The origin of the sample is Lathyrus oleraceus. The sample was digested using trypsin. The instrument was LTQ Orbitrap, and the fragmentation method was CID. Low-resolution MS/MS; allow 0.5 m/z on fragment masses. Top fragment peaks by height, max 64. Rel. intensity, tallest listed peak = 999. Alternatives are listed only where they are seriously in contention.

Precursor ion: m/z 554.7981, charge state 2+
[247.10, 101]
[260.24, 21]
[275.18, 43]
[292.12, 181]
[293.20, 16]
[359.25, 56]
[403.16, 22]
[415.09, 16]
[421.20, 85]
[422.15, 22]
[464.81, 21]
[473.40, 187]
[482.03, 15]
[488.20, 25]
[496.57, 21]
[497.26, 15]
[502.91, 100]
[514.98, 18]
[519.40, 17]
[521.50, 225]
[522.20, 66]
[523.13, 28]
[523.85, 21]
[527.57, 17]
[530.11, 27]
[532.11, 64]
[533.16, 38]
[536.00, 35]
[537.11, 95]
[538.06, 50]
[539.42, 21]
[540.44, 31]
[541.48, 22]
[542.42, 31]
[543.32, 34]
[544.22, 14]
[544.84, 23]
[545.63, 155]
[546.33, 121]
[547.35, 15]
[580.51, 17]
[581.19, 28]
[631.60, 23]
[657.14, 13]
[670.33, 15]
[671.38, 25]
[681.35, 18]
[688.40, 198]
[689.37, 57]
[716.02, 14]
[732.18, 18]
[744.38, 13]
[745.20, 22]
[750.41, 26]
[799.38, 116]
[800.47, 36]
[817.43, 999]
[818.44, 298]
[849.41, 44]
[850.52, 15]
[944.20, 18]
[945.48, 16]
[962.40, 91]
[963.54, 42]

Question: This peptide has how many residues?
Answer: Its length is 9 residues.

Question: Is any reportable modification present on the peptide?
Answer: The answer is no.

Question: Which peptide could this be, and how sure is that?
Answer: YKEEAEVLK - 99%

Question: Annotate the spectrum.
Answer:
ion	m/z
y2	260.24
b2-NH3	275.18
b2	292.12
y3	359.25
b3-H2O	403.16
b3	421.20
b3 iso1	422.15
y8^2	473.40
y4	488.20
a4	522.20
parent-H2O^2	545.63
y6-NH3	671.38
y6	688.40
y6 iso1	689.37
b6	750.41
y7-H2O	799.38
y7	817.43
y7 iso1	818.44
b7	849.41
b7 iso1	850.52
b8	962.40
b8 iso1	963.54

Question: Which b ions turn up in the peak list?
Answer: b2, b3, b6, b7 and b8.

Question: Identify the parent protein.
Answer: transketolase (KIW84_076434, A0A9D4VXU0, Pisum sativum), residues 395 to 403.

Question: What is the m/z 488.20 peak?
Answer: m/z 488.20 is y4: the last 4 residues (EVLK), charge 1+.

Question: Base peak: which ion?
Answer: The m/z 817.43 peak is y7, meaning the last 7 residues (EEAEVLK), charge 1+.